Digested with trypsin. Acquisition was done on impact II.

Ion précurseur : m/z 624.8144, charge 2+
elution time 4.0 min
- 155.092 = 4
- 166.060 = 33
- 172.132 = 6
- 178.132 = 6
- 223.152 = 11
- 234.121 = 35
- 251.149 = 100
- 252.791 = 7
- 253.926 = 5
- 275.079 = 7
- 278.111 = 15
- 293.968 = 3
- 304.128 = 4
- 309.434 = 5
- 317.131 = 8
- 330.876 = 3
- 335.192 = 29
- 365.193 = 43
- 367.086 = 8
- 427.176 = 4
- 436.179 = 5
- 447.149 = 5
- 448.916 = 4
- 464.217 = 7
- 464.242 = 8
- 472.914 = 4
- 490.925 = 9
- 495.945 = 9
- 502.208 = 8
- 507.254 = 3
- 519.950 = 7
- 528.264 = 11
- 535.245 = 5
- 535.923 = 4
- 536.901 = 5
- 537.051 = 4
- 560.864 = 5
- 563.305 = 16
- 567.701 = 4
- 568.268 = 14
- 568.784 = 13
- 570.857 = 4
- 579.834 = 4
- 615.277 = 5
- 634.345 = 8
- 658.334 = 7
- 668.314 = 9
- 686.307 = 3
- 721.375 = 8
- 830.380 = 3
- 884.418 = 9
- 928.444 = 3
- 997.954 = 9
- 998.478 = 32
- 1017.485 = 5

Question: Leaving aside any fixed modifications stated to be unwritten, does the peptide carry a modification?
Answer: No, none.

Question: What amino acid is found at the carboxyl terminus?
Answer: K, that is, lysine.

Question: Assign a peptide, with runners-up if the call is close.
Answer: IHNYSAVETSK - 0.99

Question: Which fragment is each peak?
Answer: a2 (223.152); b2 (251.149); int(NY) (278.111); y3 (335.192); b3 (365.193); int(NYSA) (436.179); y4 (464.242); b4 (528.264); y5 (563.305); y10^2 (568.268); b5 (615.277); y6 (634.345); b6-H2O (668.314); y7 (721.375); y9 (998.478)

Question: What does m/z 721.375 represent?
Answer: mz=721.375; ion=y7; description=the last 7 residues (SAVETSK), charge 1+

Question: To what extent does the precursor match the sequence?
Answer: The m/z should be 624.8146 in theory, so the error is -0.3 ppm.

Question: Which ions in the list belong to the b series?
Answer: b2, b3, b4 and b5.

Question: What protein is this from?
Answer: Hypoxanthine phosphoribosyltransferase (PF3D7_1012400, Q8IJS1), residues 93 to 103.